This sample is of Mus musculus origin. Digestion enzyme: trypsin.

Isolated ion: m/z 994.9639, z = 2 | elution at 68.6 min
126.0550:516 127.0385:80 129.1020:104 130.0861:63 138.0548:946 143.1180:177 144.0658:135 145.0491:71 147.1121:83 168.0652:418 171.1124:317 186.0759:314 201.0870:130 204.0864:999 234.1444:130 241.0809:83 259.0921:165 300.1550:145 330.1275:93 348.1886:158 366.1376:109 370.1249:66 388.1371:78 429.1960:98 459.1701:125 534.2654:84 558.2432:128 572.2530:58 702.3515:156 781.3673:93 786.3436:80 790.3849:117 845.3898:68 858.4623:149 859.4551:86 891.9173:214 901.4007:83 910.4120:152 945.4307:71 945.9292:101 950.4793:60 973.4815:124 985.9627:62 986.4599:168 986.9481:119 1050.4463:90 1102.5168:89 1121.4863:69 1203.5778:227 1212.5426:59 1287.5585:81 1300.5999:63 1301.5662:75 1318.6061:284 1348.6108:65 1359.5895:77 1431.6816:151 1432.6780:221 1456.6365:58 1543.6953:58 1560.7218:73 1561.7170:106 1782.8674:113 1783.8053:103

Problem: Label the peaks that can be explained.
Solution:
171.1124,b2
1318.6061,y11
1203.5778,y10
1432.6780,y12 M+1
143.1180,a2
986.4599,p-17(2+)
348.1886,y3
702.3515,y6
1431.6816,y12
858.4623,y7
300.1550,b3
234.1444,y2
558.2432,b5
459.1701,AEEE internal
973.4815,y8
1561.7170,y13 M+1
129.1020,y1-18
945.9292,y16(2+) M+1
429.1960,b4
330.1275,AEE internal
1102.5168,y9
534.2654,y4
901.4007,y15-17(2+)
147.1121,y1
1287.5585,b11
786.3436,b7
388.1371,EEE internal
1301.5662,y11-17
1560.7218,y13
945.4307,y16(2+)
845.3898,y14(2+)
370.1249,EEE-18 internal
130.0861,y1-17
1300.5999,y11-18
985.9627,p-18(2+)
1543.6953,y13-17

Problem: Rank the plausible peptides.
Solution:
1. VAEEELDTEDRPAWNSK - near certain, 99%

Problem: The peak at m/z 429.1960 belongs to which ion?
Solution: The ion at m/z 429.1960 is b4, corresponding to the first 4 residues (VAEE), charge 1+.

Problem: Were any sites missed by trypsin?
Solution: There are none.

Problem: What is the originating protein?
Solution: Sodium-dependent neutral amino acid transporter SLC6A17 (Slc6a17, Q8BJI1), residues 50 to 66.